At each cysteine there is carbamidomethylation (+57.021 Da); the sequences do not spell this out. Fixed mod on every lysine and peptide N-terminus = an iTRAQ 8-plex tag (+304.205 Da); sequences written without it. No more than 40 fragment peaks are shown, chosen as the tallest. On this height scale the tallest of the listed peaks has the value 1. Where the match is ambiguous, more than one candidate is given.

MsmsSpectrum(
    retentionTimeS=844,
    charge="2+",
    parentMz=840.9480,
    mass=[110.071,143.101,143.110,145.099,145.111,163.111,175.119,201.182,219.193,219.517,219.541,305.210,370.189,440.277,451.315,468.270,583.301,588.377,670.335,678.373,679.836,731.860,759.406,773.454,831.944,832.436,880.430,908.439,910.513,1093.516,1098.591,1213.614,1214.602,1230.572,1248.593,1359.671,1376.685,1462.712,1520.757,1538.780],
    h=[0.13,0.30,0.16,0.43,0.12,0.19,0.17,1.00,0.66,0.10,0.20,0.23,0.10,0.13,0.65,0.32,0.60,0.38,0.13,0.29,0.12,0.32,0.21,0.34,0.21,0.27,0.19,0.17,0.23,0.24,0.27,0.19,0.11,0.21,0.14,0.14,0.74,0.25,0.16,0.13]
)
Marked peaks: 451.315 -> y1 +K, 588.377 -> y2 +H, 773.454 -> y4 +GQ, 910.513 -> y5 +H, 1098.591 -> y7 +ST, 1213.614 -> y8 +D, 468.270 -> b1 +Y, 583.301 -> b2 +D, 670.335 -> b3 +S, 908.439 -> b5 +TH, 1093.516 -> b7 +GQ, 1230.572 -> b8 +H, 440.277 -> a1, 831.944 -> p-H2O²⁺, 832.436 -> p-NH3²⁺, 110.071 -> imm(H), 305.210 -> intact tag
Peptide: YDSTHGQHK
Posterior probability: 0.99
Mods: only the fixed ones | Calculated mass: 1679.8841 Da | Precursor mass error: -1.6 ppm | Explained intensity: 43% | Bond coverage: 7 of 8 | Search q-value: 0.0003 | Residues the ladder does not order: G6-Q7

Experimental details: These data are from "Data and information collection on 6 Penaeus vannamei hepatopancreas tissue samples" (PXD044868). Species of origin: Penaeus vannamei. Shrimp (Penaeus vannamei) were injected with dsRNA against interferon regulatory factor (PvIRF) or control EGFP dsRNA, then infected with white spot syndrome virus 12 h later. Hepatopancreas was collected 12 h after infection, pooled into three subgroups per group, and profiled by iTRAQ quantitative proteomics. Recorded for this sample: material: hepatopancreas; treatment: white spot syndrome virus infection; time: 12 h post infection. Proteolytic enzyme: trypsin. The data come from Q Exactive HF.